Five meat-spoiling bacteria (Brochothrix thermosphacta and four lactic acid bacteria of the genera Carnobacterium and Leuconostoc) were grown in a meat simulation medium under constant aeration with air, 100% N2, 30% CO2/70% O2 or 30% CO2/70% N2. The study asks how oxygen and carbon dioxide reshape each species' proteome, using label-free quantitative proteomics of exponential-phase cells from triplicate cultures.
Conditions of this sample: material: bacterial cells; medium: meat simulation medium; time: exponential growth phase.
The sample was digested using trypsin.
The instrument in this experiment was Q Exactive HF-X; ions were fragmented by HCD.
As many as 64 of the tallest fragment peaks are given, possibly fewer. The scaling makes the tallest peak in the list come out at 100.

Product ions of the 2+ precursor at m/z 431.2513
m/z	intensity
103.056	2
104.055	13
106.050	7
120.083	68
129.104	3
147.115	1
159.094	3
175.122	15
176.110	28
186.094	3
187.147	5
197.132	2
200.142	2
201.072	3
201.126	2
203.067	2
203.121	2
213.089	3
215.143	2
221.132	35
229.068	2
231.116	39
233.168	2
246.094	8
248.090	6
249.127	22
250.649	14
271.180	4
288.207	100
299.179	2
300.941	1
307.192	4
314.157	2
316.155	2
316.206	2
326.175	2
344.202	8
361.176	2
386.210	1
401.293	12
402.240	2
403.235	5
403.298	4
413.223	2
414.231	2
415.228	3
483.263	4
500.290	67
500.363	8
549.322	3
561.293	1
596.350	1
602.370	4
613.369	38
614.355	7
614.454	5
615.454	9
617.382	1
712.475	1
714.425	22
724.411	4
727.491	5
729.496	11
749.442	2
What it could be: {"FTLPDLR": 0.99}
Mods: none
Elemental formula: C40H64N10O11
Mass error: +14.4 ppm
Intensity explained: 66%
Neutral mass: 860.488 Da
Order not shown by the fragments: none
Peak annotations:
120.083	imm(F)
175.122	y1
187.147	int. TL-CO
197.132	int. TL-H2O
213.089	int. PD
215.143	int. TL
221.132	a2
231.116	b2-H2O
249.127	b2
250.649	y4 2+
271.180	y2-NH3
288.207	y2
307.192	y5 2+
326.175	int. LPD
344.202	b3-H2O
386.210	y3-NH3
403.235	y3
483.263	y4-NH3
500.290	y4
596.350	y5-NH3
714.425	y6